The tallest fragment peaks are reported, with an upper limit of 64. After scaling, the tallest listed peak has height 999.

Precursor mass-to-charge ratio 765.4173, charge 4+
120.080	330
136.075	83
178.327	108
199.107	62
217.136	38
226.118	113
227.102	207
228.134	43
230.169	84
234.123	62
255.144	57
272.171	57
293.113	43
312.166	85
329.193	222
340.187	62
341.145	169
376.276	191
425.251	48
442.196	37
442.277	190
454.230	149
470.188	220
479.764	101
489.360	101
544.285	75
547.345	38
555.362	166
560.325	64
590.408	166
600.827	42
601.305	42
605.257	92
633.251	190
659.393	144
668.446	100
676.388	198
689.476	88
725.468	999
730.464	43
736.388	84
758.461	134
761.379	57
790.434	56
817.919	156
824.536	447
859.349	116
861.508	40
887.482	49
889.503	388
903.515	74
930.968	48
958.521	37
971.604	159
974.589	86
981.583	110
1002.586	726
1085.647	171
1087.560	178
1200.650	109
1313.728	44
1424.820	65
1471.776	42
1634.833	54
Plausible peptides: {"VSDK[TMT6plex]VMIPQDEYPEINFVGLLIGPR": "very high, 99%"}
Modifications: a TMT 6/10/11-plex tag on K4; Intensity explained: 75%; Backbone bonds with an ion: 16 of 24; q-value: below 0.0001; Protein: Splicing factor 1 (SF1, Q15637); Position in protein: 136-160; Species: Homo sapiens; Observed mass: 3057.640 Da; Residues whose order the peaks leave open: V1-K4, P8-E11, P13-E14, P24-R25
Annotation: 725.468 = y7; 1002.586 = b7; 824.536 = y8; 889.503 = b6; 120.080 = immonium F; 329.193 = y3; 470.188 = PQDE internal; 227.102 = PE internal; 442.277 = y4; 633.251 = PQDEY internal; 1085.647 = y10; 341.145 = PQD internal; 555.362 = y5; 971.604 = y9; 817.919 = b12^2; 454.230 = IPQD internal; 659.393 = b4; 758.461 = b5; 226.118 = PQ internal; 668.446 = y6; 974.589 = a7; 312.166 = y3-17; 736.388 = b11^2; 230.169 = cleaved tag; 136.075 = immonium Y; 1424.820 = y13; 560.325 = SDK[TMT6plex] internal; 199.107 = PE-28 internal; 340.187 = PEI internal; 272.171 = y2; 255.144 = y2-17; 1634.833 = b12; 930.968 = b14^2; 425.251 = y4-17; 293.113 = EY internal; 730.464 = a5; 228.134 = IN internal; 1471.776 = b11; 861.508 = a6

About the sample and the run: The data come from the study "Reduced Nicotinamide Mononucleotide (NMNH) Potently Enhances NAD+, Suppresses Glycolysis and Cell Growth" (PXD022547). The sample was sourced from Homo sapiens. Sample conditions: material: cultured cells. enzyme=trypsin. Mass spectrometer Orbitrap Fusion Lumos, fragmentation HCD.